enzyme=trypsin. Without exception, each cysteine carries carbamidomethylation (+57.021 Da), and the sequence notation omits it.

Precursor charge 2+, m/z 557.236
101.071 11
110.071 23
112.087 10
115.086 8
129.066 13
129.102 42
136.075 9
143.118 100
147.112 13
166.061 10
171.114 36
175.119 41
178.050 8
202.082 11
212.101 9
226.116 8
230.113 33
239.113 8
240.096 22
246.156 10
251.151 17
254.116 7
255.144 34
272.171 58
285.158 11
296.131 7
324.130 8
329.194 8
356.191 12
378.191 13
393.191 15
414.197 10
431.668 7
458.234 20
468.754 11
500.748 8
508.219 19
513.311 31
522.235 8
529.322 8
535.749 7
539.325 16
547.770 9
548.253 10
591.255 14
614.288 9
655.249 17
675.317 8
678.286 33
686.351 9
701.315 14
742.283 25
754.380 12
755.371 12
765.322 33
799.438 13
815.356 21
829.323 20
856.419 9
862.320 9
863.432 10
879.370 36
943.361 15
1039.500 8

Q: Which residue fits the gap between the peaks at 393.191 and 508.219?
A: Peak-to-peak difference 115.028; matches aspartate (D), residue mass 115.027.

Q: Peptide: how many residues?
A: The peptide is 10 residues long.

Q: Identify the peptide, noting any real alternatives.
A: GLNSSM[+15.9949]DM[+15.9949]AR
How sure: near certain

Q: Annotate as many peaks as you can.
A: {"112.09": "imm. R-NH3", "143.12": "a2", "171.11": "b2", "175.12": "y1", "246.16": "y2", "285.16": "b3", "329.19": "y3-CH4SO", "393.19": "y3", "508.22": "y4", "591.26": "y5-CH4SO", "655.25": "y5", "678.29": "y6-CH4SO", "742.28": "y6", "765.32": "y7-CH4SO", "829.32": "y7", "943.36": "y8"}

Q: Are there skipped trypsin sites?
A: No site was missed.

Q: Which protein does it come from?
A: Ras/Rap GTPase-activating protein SynGAP (Syngap1, F6SEU4), residues 776 to 785.